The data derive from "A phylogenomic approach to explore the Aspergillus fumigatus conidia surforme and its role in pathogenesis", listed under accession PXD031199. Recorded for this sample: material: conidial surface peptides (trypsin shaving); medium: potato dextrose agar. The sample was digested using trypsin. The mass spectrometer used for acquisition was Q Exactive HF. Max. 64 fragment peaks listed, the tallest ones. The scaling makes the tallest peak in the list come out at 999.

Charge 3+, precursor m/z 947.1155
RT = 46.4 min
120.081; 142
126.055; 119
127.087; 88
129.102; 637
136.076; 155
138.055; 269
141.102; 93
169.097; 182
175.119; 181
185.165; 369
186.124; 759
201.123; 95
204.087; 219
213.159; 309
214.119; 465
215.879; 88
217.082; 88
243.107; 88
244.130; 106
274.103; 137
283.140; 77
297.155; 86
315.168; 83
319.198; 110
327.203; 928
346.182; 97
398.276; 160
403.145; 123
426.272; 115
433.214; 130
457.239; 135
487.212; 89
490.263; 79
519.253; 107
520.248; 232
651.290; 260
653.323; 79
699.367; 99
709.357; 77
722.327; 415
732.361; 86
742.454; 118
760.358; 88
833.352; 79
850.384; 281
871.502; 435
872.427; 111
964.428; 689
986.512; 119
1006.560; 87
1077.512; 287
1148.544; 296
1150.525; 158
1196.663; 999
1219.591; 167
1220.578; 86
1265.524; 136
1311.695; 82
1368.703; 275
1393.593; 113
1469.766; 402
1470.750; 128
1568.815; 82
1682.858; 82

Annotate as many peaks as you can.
{"175.119": "y1 +R", "346.182": "y3 +GN", "433.214": "y4 +S", "520.248": "y5 +S", "651.290": "y6 +M", "722.327": "y7 +A", "850.384": "y8 +Q", "964.428": "y9 +N", "1077.512": "y10 +I", "1148.544": "y11 +A", "1219.591": "y12 +A", "214.119": "b2 +NV", "457.239": "b4 +KD", "732.361": "b7 +FGA", "760.358": "b15(2+)", "833.352": "y8-17", "186.124": "a2", "244.130": "TAA internal", "403.145": "DDTA internal", "120.081": "imm. F"}

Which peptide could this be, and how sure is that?
NVKDFGAKGDGVTDDTAAINQAMSSGNR
Probability correct: 0.99

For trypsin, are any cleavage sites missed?
It contains 2, located after K3 and K8.

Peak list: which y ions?
y1, y3, y4, y5, y6, y7, y8, y9, y10, y11 and y12.

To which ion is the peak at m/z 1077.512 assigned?
Assignment for m/z 1077.512: y10, i.e. the last 10 residues (INQAMSSGNR), charge 1+.